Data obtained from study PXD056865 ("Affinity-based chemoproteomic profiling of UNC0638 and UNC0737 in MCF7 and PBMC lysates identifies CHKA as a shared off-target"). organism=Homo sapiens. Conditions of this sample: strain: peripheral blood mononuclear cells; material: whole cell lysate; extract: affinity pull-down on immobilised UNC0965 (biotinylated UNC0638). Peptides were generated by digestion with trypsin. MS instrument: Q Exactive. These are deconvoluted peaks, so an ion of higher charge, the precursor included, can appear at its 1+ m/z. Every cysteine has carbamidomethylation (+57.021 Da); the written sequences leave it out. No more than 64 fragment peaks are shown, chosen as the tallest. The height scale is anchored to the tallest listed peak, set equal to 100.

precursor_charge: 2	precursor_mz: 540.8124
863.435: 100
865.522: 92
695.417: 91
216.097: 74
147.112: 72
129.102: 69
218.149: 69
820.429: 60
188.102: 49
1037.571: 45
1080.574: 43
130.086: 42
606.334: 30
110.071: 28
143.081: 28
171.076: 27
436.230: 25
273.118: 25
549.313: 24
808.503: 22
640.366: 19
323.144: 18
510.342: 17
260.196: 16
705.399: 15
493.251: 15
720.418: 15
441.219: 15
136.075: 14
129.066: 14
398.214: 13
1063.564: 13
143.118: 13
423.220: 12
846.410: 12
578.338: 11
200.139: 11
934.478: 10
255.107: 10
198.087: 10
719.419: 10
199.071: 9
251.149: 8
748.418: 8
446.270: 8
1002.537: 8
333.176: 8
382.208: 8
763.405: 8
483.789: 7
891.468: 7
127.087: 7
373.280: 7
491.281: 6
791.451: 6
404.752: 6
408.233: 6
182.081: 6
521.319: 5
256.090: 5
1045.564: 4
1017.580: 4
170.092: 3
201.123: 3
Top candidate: NTGIGQHILK - 99%
Chemical formula: C47H81N15O14
Error: +1.4 ppm
Intensity explained: 49%
Bonds covered: 8 of 9
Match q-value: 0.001
Protein match: Dimethyladenosine transferase (DIMT1, Q9UNQ2)
Location: 31-40
Taxon: Homo sapiens
Peptide ends: one end was not made by the enzyme
Order not shown by the fragments: G5-Q6
Explained peaks:
865.522	y8
695.417	y6
216.097	b2
147.112	y1
129.102	y1-H2O
188.102	a2
130.086	y1-NH3
110.071	Imm-H
436.230	int IGQH
273.118	b3
808.503	y7
323.144	int GQH
510.342	y4
260.196	y2
255.107	b3-H2O
198.087	b2-H2O
199.071	b2-NH3
251.149	int HI
483.789	y9(2+)
373.280	y3
404.752	y7(2+)
256.090	b3-NH3